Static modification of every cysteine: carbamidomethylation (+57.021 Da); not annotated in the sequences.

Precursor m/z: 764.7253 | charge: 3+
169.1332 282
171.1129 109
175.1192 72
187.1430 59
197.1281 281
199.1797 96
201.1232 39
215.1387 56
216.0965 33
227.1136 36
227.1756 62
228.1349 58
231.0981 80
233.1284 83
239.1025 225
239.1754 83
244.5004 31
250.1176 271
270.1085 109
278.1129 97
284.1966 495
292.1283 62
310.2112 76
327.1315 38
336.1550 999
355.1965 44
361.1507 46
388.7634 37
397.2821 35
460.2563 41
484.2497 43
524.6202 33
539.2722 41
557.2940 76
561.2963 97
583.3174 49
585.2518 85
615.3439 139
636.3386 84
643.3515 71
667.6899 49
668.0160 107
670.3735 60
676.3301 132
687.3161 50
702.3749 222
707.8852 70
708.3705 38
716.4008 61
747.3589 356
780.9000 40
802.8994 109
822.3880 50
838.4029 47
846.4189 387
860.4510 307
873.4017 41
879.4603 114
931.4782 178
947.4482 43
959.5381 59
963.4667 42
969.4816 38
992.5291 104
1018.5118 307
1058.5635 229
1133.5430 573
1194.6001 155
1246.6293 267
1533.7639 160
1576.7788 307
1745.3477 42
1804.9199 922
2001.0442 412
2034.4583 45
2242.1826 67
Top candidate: SGFPVISAFDNVGGNKPTQTQK [fairly high, 90%]
Modifications: none
Error: -0.2 ppm
Matched intensity: 25%
Bond coverage: 8 of 21
Organism: Flavobacterium johnsoniae
Neutral mass: 2291.154 Da
Annotation:
702.3749  y6+
1058.5635  y10+
636.3386  y12++
1533.7639  y14+
802.8994  y15++
846.4189  y16++
1804.9199  y17+
2001.0442  y19+
292.1283  b3+
583.3174  b6-H2O+
310.2112  int PVI

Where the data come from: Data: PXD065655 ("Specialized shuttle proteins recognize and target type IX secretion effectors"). Sample source (organism): Flavobacterium johnsoniae. Sample conditions: strain: CJ1827 (streptomycin-resistant derivative of ATCC 17061); material: cell lysate; medium: Casitone Yeast Extract (CYE); extract: anti-GFP co-immunoprecipitation after DSSO cross-linking. Proteolytic enzyme: trypsin. The data come from Q Exactive Plus. Charge deconvolution was applied to those fragments whose charge was readable.